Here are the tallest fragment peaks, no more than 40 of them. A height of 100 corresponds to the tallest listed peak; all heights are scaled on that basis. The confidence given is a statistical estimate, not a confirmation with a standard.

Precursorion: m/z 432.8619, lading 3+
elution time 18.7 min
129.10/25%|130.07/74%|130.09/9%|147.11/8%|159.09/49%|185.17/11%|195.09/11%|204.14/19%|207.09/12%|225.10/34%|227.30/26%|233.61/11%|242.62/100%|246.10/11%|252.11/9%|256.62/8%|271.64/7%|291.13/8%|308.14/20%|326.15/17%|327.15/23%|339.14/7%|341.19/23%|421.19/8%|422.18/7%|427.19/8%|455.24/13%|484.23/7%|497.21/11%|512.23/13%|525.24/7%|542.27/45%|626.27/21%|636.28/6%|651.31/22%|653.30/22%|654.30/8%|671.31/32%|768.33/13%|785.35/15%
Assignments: y1+ +K = 147.11, y2+ +G = 204.14, y3+ +H = 341.19, y4+ +N = 455.24, y5+ +S = 542.27, y5++ = 271.64, y6+ +E = 671.31, y7+ +N = 785.35, b2+ +HS = 225.10, b3+ +T = 326.15, b4+ +W = 512.23, b4++ = 256.62, b5+ +N = 626.27, y1-H2O+ = 129.10, y1-NH3+ = 130.09, y5-NH3+ = 525.24, y6-H2O+ = 653.30, y6-H2O++ = 327.15, y7-NH3+ = 768.33, b2-H2O+ = 207.09, b3-H2O+ = 308.14, a4+ = 484.23, prec-NH3+++ = 427.19, int(HG) = 195.09, int(NH) = 252.11, int(SNH) = 339.14, immonium W = 159.09
First choice: HSTWNESNHGK
How sure: near certain
Modifications: none | Theoretical neutral mass: 1295.5643 Da | Matched intensity: 61% | Bonds covered: 9 of 10 | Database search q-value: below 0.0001 | Measured neutral mass: 1295.564 Da | Stretches of unproven order: H1-S2

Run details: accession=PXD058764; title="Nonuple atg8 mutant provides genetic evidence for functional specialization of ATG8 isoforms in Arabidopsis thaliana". Species: Arabidopsis thaliana. Proteolysis: trypsin. Fragment spectra were generated by HCD and measured on Orbitrap Exploris 480.